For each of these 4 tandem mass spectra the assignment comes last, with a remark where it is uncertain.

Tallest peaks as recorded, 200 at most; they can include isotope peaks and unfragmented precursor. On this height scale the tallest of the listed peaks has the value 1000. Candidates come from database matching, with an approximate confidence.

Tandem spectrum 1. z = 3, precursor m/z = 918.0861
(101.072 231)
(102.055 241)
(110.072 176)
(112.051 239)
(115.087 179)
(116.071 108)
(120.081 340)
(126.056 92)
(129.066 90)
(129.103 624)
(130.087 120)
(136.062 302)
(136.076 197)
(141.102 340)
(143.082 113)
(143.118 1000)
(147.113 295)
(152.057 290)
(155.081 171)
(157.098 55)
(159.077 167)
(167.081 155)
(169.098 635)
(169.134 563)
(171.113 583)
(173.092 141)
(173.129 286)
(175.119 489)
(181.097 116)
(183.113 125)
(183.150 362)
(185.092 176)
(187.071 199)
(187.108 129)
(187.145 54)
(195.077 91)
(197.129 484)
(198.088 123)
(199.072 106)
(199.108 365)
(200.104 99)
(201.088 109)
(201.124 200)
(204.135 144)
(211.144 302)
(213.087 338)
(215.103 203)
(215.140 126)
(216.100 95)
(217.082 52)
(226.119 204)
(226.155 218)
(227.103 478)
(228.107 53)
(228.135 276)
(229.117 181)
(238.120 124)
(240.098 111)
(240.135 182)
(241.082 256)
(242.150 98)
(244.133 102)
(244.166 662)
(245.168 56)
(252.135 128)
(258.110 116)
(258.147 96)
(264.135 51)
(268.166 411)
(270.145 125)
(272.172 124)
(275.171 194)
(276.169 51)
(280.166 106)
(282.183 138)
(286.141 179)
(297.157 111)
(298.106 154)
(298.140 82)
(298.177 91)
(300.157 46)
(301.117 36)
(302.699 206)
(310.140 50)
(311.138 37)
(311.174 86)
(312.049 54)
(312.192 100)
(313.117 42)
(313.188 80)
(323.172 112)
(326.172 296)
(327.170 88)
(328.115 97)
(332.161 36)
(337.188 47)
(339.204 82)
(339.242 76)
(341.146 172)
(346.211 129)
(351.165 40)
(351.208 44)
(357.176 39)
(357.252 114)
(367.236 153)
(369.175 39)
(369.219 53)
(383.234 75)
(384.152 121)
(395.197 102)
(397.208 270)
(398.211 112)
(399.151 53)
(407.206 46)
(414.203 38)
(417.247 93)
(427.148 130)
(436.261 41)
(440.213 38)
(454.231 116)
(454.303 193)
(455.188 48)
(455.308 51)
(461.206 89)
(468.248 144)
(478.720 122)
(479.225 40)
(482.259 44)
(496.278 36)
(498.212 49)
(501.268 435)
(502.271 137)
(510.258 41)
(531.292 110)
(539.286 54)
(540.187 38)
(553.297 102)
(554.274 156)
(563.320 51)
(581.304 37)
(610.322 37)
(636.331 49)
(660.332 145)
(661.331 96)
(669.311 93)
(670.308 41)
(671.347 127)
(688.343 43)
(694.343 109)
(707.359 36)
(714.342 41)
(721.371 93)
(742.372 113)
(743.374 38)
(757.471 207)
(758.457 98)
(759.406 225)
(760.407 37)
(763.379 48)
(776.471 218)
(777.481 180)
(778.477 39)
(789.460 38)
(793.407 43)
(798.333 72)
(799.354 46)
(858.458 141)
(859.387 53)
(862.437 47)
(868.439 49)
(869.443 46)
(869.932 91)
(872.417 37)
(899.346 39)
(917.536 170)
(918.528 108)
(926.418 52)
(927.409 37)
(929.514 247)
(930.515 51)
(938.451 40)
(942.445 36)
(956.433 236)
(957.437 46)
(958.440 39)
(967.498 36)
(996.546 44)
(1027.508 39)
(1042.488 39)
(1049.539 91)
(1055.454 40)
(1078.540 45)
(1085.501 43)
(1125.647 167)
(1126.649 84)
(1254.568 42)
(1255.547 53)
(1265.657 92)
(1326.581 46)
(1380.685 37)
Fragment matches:
mz,ion
101.072,immonium Q
102.055,immonium E
129.103,y(1)-H2O
130.087,y(1)-NH3
147.113,y(1)
159.077,a(2)
187.071,b(2)
187.108,y(2)-NH3
204.135,y(2)
258.147,y(3)-NH3
275.171,y(3)
346.211,y(4)
384.152,b(4)-H2O
417.247,y(5)
455.188,b(5)-H2O
531.292,y(6)
563.320,y(12)++
660.332,y(7)
661.331,y(7) isotope
742.372,y(8)-NH3
743.374,y(8)-NH3 isotope
759.406,y(8)
760.407,y(8) isotope
858.458,y(9)
899.346,b(9)-H2O
929.514,y(10)
930.515,y(10) isotope
1125.647,y(12)
1126.649,y(12) isotope
ID: ADSQADNSQEETIGT[Phospho]PVAVVENAAAGK
Certainty: tentative, 50%
Other possibilities: ADSQADNS[Phospho]QEETIGTPVAVVENAAAGK - doubtful, 15%; ADSQADNSQEET[Phospho]IGTPVAVVENAAAGK - doubtful, 15%; ADS[Phospho]QADNSQEETIGTPVAVVENAAAGK - doubtful, 10%
Taxon: Neurospora crassa

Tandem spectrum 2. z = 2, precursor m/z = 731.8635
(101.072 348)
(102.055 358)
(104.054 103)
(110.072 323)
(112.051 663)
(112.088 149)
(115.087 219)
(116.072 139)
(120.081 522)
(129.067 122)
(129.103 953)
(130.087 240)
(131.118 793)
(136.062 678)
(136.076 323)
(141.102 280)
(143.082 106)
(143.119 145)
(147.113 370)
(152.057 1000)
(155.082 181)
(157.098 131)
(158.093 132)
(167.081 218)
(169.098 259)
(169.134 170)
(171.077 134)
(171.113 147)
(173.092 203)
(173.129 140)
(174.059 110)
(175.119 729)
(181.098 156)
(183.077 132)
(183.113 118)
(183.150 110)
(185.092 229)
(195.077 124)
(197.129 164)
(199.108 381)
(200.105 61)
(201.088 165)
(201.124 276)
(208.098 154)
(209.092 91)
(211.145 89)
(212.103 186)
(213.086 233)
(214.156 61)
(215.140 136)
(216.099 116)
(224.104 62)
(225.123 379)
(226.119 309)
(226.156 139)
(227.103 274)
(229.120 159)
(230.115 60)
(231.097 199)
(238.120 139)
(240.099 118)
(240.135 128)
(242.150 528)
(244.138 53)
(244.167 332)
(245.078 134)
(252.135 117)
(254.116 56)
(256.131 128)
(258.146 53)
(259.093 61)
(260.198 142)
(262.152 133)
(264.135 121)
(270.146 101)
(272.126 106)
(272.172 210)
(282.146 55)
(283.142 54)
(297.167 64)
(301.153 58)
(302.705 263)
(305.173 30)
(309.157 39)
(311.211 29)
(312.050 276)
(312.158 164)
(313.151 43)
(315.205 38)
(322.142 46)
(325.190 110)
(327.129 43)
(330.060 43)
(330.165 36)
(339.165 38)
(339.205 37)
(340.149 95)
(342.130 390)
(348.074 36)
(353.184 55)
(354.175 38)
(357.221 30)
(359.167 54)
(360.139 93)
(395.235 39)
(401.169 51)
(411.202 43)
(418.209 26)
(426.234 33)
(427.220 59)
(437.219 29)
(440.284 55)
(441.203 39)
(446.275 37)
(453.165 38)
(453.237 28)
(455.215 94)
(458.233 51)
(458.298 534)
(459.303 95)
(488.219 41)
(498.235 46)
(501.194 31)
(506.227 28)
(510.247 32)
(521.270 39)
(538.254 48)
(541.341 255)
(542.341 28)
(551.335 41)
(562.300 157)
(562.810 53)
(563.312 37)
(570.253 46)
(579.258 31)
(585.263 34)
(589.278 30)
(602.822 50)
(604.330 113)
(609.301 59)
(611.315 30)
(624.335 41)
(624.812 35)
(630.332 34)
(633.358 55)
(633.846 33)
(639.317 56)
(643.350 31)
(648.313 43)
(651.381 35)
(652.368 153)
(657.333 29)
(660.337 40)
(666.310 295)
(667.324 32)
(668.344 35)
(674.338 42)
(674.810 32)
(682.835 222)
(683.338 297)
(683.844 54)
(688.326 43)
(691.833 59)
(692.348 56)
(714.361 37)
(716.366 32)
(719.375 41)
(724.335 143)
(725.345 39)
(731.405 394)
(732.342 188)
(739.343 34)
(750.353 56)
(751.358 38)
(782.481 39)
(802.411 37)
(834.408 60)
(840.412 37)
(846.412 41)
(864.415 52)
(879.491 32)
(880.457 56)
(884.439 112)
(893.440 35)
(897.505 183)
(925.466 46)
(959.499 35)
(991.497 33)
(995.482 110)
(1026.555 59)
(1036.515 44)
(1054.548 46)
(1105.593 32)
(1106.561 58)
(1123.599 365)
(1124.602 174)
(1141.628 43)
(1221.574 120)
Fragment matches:
mz,ion
101.072,immonium Q
102.055,immonium E
129.103,y(1)-H2O
130.087,y(1)-NH3
147.113,y(1)
214.156,a(2)
225.123,b(2)-NH3
242.150,b(2)
260.198,y(2)
311.211,a(3)
339.205,b(3)
440.284,y(4)-H2O
458.298,y(4)
459.303,y(4) isotope
562.300,y(10)-H3PO4++
639.317,y(5)
666.310,y(11)-H2O++
782.481,y(7)-H3PO4
880.457,y(7)
897.505,y(8)-H3PO4
995.482,y(8)
1026.555,y(9)-H3PO4
1123.599,y(10)-H3PO4
1124.602,y(10)-H3PO4 isotope
1221.574,y(10)
ID: IQPEDLQT[Phospho]PTLK
Certainty: confident, 99%
Other possibilities: -
Explained intensity: 21%
Cleavages seen: 8 of 11
Taxon: Neurospora crassa
Order not shown by the fragments: I1-Q2, L6-Q7, P9-T10

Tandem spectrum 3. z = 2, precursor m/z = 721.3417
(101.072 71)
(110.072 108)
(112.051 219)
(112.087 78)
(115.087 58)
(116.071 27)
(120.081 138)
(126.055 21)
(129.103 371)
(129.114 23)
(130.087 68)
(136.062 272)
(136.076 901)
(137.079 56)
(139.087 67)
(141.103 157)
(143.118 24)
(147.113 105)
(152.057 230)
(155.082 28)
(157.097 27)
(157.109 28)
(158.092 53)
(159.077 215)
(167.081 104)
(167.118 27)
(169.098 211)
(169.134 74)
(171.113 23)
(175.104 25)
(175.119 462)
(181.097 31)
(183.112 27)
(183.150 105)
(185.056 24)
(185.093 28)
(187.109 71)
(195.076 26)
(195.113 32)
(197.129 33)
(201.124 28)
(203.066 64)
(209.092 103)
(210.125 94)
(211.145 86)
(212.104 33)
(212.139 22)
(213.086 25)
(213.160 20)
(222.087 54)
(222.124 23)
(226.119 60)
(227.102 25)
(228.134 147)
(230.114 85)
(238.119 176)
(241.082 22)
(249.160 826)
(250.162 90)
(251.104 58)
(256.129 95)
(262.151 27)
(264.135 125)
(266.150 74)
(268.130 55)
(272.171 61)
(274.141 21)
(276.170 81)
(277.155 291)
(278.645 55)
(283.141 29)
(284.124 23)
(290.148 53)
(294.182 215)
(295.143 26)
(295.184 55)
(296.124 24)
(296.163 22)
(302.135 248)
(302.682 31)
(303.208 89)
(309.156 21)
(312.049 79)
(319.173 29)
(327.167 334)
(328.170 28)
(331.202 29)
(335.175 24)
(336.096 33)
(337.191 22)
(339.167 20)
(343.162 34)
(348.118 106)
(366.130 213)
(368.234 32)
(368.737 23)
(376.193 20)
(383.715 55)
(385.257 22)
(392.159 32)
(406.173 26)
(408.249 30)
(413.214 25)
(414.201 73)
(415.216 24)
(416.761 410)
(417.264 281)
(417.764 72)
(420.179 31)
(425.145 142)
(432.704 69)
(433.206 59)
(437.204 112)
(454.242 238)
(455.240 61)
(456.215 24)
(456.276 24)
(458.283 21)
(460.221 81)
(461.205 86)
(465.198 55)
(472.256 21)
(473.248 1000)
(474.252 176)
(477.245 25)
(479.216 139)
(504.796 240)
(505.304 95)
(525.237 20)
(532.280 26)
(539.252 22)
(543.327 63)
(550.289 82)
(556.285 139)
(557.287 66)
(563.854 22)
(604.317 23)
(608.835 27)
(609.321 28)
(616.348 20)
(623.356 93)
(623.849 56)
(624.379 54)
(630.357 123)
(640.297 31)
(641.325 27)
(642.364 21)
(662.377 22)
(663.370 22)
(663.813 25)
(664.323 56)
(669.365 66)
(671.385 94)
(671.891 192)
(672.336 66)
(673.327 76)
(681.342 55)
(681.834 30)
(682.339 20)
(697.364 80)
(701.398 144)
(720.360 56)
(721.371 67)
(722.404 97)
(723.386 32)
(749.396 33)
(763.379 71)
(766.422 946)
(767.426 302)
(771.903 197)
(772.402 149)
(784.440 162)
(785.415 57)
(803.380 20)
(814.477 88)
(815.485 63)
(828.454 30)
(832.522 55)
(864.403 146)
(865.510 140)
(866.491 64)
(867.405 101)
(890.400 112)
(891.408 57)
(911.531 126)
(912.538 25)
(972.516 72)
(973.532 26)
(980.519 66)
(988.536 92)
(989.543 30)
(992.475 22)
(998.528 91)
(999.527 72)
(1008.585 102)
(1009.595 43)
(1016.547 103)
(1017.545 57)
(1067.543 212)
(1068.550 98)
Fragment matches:
mz,ion
112.087,immonium R-NH3
129.114,immonium R
136.076,immonium Y
137.079,immonium Y isotope
157.109,y(1)-H2O
158.092,y(1)-NH3
175.119,y(1)
212.104,internal PGG
249.160,a(2)
250.162,a(2) isotope
262.151,y(2)
277.155,b(2)
278.645,y(6)-H3PO4++
284.124,internal SDV-H2O
302.135,internal SDV
319.173,y(3)
336.096,internal T[Phospho]PG
348.118,internal YSD-H2O
366.130,internal YSD
376.193,y(4)
383.715,y(8)-H3PO4++
392.159,internal PLT[Phospho]
432.704,y(8)++
433.206,y(8)++ isotope
456.215,y(5)-NH3
461.205,b(4)-H2O
465.198,internal YSDV
473.248,y(5)
474.252,y(5) isotope
479.216,b(4)
556.285,y(6)-H3PO4
557.287,y(6)-H3PO4 isotope
669.365,y(7)-H3PO4
766.422,y(8)-H3PO4
767.426,y(8)-H3PO4 isotope
864.403,y(8)
980.519,y(10)-H3PO4
1067.543,y(11)-H3PO4
1068.550,y(11)-H3PO4 isotope
ID: LYSDVPLT[Phospho]PGGSR
Certainty: confident, 99%
Other possibilities: -
Explained intensity: 38%
Cleavages seen: 8 of 12
Taxon: Neurospora crassa
Order not shown by the fragments: L1-Y2, S3-D4, P6-T8

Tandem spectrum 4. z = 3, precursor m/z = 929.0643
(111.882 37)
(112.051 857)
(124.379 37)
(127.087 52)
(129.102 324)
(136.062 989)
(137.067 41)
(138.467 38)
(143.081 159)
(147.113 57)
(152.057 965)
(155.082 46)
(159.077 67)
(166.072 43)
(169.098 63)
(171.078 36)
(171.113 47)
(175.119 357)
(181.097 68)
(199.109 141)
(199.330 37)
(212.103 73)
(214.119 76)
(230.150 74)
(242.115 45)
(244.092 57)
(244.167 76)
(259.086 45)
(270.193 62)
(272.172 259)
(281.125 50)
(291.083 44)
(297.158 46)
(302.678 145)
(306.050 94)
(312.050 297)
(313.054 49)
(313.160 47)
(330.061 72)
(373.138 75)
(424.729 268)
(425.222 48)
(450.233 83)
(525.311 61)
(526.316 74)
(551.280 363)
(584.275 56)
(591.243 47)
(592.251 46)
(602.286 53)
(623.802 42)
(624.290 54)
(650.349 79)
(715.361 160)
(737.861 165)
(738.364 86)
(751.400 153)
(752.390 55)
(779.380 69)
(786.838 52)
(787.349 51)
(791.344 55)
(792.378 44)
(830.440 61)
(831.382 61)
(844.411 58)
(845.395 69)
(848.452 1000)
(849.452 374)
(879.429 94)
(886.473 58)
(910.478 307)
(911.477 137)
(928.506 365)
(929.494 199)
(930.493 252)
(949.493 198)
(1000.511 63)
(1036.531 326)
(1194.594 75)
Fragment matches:
mz,ion
175.119,y(1)
212.103,internal PGG
230.150,b(2)
244.092,internal DGA
373.138,internal DGAE
424.729,y(8)++
450.233,y(4)
551.280,y(5)
584.275,b(6)-H2O
602.286,b(6)
650.349,y(6)
715.361,b(7)
737.861,y(16)-H3PO4++
738.364,y(16)-H3PO4++ isotope
751.400,y(7)
786.838,y(16)++
830.440,y(8)-H2O
844.411,b(8)
848.452,y(8)
849.452,y(8) isotope
949.493,y(9)
1036.531,y(10)
1194.594,y(12)
ID: TKDGAEIETST[Phospho]PGGS[Phospho]GTSTPTVTSSTR
Certainty: tentative, 50%
Other possibilities: TKDGAEIETS[Phospho]TPGGS[Phospho]GTSTPTVTSSTR - doubtful, 20%; TKDGAEIET[Phospho]STPGGS[Phospho]GTSTPTVTSSTR - doubtful, 15%; anything else - doubtful, 15%
Taxon: Neurospora crassa

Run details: Sample organism: Neurospora crassa. Enzyme: trypsin. Recorded on Q Exactive.